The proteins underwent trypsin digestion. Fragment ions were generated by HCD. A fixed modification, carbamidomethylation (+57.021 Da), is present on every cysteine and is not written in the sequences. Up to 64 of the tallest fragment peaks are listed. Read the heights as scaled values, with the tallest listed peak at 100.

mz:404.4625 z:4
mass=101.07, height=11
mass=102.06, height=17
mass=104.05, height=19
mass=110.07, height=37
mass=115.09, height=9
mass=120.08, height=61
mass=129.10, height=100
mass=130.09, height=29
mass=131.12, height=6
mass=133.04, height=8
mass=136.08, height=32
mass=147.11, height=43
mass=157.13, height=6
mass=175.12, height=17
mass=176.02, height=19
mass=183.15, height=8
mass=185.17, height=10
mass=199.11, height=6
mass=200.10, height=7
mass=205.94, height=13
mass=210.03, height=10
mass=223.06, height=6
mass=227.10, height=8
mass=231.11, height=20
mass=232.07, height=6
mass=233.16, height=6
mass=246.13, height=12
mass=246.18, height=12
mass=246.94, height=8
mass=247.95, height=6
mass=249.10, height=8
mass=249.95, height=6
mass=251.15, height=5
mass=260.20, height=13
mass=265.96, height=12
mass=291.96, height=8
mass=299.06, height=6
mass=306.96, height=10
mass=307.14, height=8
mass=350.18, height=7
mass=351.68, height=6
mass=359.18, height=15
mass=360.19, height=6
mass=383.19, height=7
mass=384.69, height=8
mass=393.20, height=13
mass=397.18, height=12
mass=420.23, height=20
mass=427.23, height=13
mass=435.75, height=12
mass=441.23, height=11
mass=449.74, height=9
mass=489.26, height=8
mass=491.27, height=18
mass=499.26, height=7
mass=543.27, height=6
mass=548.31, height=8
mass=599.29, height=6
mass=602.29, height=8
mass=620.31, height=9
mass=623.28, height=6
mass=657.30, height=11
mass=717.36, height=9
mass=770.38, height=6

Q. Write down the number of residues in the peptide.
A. Length: 13 residues.

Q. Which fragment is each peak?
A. 102.06: E immonium; 110.07: H immonium; 120.08: F immonium; 129.10: y1-H2O; 130.09: y1-NH3; 133.04: C(cam) immonium; 147.11: y1; 260.20: y2; 350.18: y6-H2O 2+; 359.18: y6 2+; 384.69: b6-NH3 2+; 393.20: b6 2+; 420.23: y3; 441.23: b7-NH3 2+; 449.74: b7 2+; 489.26: b8-H2O 2+; 491.27: y4; 602.29: y5-H2O; 620.31: y5; 717.36: y6

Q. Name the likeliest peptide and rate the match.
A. KFDKEHIPEACLK (prob. 0.99)

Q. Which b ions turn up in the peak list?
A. b6 and b7.